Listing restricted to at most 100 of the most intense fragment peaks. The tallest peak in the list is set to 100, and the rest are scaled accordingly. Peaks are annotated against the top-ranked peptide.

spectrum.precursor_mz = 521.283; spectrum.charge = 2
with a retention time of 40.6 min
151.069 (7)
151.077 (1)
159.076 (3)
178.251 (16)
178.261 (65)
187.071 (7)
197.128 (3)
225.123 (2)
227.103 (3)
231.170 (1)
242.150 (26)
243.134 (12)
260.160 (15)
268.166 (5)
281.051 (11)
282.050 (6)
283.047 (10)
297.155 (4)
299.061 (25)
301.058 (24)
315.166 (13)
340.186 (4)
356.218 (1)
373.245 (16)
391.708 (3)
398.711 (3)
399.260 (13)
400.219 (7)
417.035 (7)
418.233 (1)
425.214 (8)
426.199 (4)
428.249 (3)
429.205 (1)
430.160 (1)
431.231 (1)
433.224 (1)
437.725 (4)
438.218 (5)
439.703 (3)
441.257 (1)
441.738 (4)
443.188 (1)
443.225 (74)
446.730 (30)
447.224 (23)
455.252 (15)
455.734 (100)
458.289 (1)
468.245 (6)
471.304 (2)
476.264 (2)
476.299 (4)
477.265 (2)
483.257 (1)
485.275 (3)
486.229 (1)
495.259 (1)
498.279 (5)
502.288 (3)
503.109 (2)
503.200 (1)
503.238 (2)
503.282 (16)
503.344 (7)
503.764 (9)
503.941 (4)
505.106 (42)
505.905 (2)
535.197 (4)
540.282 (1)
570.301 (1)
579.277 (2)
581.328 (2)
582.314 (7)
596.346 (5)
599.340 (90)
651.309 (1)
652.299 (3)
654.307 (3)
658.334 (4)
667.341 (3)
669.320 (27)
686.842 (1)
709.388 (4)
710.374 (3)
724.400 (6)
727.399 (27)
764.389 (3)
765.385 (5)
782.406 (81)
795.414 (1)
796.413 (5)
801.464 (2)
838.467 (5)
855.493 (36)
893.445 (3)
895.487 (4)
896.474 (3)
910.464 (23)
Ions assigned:
159.076: a(2)+
187.071: b(2)+
227.103: int(PE)
242.150: y(2)-H2O+
243.134: y(2)-NH3+
260.160: y(2)+
297.155: b(3)-H2O+
315.166: b(3)+
340.186: int(PEL)
356.218: y(3)-NH3+
373.245: y(3)+
391.708: b(7)++
425.214: b(4)-H2O+
426.199: b(4)-NH3+
428.249: y(7)++
443.225: b(4)+
446.730: b(8)-H2O++
447.224: b(8)-NH3++
455.734: b(8)++
468.245: int(QPEL)
483.257: int(EKQP)
502.288: y(4)+
540.282: b(5)+
581.328: y(5)-H2O+
582.314: y(5)-NH3+
599.340: y(5)+
651.309: b(6)-H2O+
652.299: b(6)-NH3+
669.320: b(6)+
709.388: y(6)-H2O+
710.374: y(6)-NH3+
727.399: y(6)+
764.389: b(7)-H2O+
765.385: b(7)-NH3+
782.406: b(7)+
838.467: y(7)-NH3+
855.493: y(7)+
910.464: b(8)+
Candidate: GEKQPELQI, 99%
Modifications: none; Theoretical neutral mass: 1040.5502 Da; Matched intensity: 63%; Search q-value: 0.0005; Protein: Deoxynucleoside triphosphate triphosphohydrolase SAMHD1 (SAMHD1, Q9Y3Z3); Residues: 183-191; Residues the ladder does not order: G1-E2

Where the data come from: In terms of species, the sample is from Homo sapiens. Experimental condition: material: brain tumor tissue; clinical group: medulloblastoma; extract: HLA class I immunoprecipitation (W6/32). Note that the peptides were measured with no protease digestion. Instrument: Orbitrap Fusion Lumos, CID.